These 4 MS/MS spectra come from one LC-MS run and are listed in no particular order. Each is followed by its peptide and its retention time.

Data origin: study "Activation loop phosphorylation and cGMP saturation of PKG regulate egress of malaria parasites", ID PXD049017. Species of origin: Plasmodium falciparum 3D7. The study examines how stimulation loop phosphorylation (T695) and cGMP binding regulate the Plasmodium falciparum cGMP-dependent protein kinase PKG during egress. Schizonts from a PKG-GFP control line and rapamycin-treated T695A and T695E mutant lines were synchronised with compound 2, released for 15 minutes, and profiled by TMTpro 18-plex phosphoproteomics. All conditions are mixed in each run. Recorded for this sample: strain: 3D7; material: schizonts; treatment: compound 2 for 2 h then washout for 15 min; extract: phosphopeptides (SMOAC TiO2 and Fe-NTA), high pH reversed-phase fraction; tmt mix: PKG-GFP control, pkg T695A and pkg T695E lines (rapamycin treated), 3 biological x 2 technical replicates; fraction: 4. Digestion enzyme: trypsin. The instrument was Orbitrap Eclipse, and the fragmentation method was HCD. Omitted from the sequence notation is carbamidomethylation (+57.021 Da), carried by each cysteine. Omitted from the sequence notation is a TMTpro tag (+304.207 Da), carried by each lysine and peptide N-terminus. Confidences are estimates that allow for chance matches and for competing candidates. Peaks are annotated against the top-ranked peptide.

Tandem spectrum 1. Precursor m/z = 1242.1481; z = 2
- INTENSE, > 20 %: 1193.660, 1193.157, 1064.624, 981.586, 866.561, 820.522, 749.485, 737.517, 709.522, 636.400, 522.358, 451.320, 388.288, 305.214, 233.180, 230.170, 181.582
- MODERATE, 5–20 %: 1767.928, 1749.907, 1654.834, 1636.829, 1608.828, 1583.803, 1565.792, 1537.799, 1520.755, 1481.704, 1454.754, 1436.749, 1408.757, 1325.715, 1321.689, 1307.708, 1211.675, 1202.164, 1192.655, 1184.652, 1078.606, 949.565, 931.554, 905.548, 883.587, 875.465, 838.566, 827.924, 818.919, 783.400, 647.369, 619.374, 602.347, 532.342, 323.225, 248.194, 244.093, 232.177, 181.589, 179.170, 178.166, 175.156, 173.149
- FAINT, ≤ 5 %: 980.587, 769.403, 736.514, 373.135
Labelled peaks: 244.093 [EN internal], 305.214 [whole tag], 373.135 [ENE internal], 451.320 [y1], 522.358 [y2], 619.374 [y3-NH3], 636.400 [y3], 709.522 [a1], 737.517 [b1], 749.485 [y4], 783.400 [b8-H3PO4²⁺], 818.919 [b9-H3PO4²⁺], 820.522 [y5], 838.566 [a2], 866.561 [b2], 875.465 [b10-H3PO4²⁺], 931.554 [y6-H2O], 949.565 [y6], 981.586 [b3], 1064.624 [b4-H3PO4], 1078.606 [y7], 1192.655 [y8], 1193.157 [precursor-H3PO4²⁺], 1193.660 [b5-H3PO4], 1307.708 [b6-H3PO4], 1321.689 [y9], 1436.749 [b7-H3PO4], 1565.792 [b8-H3PO4], 1636.829 [b9-H3PO4], 1749.907 [b10-H3PO4]
ID: KEDT[Phospho]ENEEAINAK, high
RT (min): 55.7

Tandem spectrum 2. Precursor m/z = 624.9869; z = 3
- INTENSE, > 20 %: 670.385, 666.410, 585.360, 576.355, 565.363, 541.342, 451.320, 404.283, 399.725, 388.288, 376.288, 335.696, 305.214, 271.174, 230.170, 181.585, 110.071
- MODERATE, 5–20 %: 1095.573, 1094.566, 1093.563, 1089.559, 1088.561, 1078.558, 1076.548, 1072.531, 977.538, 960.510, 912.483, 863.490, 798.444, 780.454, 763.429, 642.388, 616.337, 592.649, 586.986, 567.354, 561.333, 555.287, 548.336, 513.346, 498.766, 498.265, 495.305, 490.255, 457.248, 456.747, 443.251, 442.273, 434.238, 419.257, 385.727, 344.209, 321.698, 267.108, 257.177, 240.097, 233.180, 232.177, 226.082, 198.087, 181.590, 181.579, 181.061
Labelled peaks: 110.071 [imm(H)], 267.108 [HE internal], 271.174 [b2²⁺], 305.214 [whole tag], 335.696 [b3²⁺], 376.288 [a1], 399.725 [b4²⁺], 404.283 [b1], 451.320 [y1], 456.747 [b5²⁺], 498.265 [b6-H3PO4²⁺], 498.766 [b6-H3PO4²⁺+i], 513.346 [a2], 541.342 [b2], 548.336 [y2-NH3], 555.287 [b7-H3PO4²⁺], 565.363 [y2], 642.388 [a3], 666.410 [y3], 670.385 [b3], 763.429 [y4-NH3], 780.454 [y4], 798.444 [b4], 863.490 [y5-H3PO4], 912.483 [b5], 977.538 [y6-H3PO4]
ID: VHEQNT[Phospho]NTNK, high
RT (min): 27.6

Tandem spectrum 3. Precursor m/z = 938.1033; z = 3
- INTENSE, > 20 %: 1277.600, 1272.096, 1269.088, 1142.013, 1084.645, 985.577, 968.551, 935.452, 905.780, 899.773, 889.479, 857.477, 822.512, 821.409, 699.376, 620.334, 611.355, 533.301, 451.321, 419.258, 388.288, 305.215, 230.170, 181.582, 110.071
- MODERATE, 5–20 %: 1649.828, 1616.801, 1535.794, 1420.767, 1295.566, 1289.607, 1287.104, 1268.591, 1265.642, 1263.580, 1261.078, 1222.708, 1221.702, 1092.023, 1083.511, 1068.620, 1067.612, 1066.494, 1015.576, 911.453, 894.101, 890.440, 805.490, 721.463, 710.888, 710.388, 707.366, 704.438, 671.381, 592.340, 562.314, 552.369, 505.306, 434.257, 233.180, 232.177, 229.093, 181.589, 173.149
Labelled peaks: 110.071 [imm(H)], 305.215 [whole tag], 419.258 [b1], 451.321 [y1], 505.306 [a2], 533.301 [b2], 592.340 [a3], 611.355 [y7²⁺], 620.334 [b3], 704.438 [y3-NH3], 707.366 [b4], 710.388 [y9-H3PO4²⁺], 710.888 [y9-H3PO4²⁺+i], 721.463 [y3], 805.490 [y4-NH3], 821.409 [b5], 822.512 [y4], 890.440 [y12-H3PO4²⁺], 935.452 [b6], 968.551 [y5-NH3], 985.577 [y5], 1066.494 [b7], 1067.612 [y6-NH3], 1068.620 [y6-NH3+i], 1084.645 [y6], 1221.702 [y7], 1222.708 [y7+i], 1295.566 [b9]
ID: NNSSNNMNDS[Phospho]EHVYTNRK, high
RT (min): 31.3

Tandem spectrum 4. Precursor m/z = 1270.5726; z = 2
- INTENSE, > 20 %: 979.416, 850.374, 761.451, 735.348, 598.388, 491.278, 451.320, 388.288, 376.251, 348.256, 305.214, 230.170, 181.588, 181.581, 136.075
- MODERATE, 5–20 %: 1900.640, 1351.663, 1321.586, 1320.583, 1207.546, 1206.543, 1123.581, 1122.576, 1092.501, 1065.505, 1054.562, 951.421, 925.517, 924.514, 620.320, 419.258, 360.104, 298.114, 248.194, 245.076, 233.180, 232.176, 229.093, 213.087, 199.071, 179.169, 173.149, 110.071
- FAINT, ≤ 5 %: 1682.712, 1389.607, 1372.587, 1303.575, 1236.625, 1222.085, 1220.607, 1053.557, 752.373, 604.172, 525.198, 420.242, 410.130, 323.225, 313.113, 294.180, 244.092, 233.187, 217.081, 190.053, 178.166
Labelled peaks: 136.075 [imm(Y)], 217.081 [DE-CO internal], 229.093 [NN internal], 245.076 [DE internal], 305.214 [whole tag], 348.256 [a1], 360.104 [DED internal], 376.251 [b1], 451.320 [y1], 491.278 [b2], 598.388 [y2], 620.320 [b3], 735.348 [b4], 761.451 [y3], 850.374 [b5], 924.514 [y4], 925.517 [y4+i], 951.421 [a6], 979.416 [b6], 1053.557 [y5], 1092.501 [b7], 1122.576 [y6-H3PO4], 1123.581 [y6-H3PO4+i], 1206.543 [b8], 1207.546 [b8+i], 1236.625 [y7-H3PO4], 1320.583 [b9], 1321.586 [b9+i], 1389.607 [b10-H3PO4]
ID: ADEDDELNNS[Phospho]EYYFK, high
RT (min): 100.6